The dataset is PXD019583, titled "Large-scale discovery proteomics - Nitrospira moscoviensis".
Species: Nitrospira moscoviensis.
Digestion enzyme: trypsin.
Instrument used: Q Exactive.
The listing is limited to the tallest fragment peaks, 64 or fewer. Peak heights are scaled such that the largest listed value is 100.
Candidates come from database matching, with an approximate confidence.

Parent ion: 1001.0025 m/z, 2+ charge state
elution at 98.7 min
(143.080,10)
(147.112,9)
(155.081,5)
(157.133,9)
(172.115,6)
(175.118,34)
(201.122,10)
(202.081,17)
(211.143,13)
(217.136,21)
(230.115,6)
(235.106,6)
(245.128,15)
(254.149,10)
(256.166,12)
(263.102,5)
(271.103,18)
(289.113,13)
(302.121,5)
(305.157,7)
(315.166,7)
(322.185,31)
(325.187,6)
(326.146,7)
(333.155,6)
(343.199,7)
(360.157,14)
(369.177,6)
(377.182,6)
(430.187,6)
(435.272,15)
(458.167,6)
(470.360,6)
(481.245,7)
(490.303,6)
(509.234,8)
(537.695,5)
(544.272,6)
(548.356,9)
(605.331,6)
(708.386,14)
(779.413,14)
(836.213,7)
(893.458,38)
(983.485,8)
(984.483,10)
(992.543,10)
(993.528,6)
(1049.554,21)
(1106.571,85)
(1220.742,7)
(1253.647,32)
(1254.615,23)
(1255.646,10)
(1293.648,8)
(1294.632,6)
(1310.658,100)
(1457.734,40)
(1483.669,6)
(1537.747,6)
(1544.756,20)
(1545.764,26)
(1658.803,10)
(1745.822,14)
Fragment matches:
y1	175.118
y2	322.185
y3	435.272
y4	548.356
y5	708.386
y6	779.413
y7	893.458
y8	992.543
y9	1049.554
y10	1106.571
y11	1253.647
y12	1310.658
y13	1457.734
y14	1544.756
y15	1658.803
y16	1745.822
b2	143.080
b3	256.166
b4	343.199
b6	544.272
y2-NH3	305.157
y12-NH3	1293.648
b4-H2O	325.187
int LS	201.122
int SN	202.081
int SF	235.106
int SNS-H2O	271.103
int SNS	289.113
int LSN	315.166
y14+i	1545.764
Putative peptide: AALSNSFGFGGVNAC[Carbamidomethyl]LIFR
Conf.: 99%
Modifications: carbamidomethylation on C15
Elemental formula: C90H137N25O25S
Calculated monoisotopic mass: 1999.9938 Da
Mass error: -1.7 ppm
Bonds covered: 17 of 18
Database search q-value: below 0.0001
Stretches of unproven order: none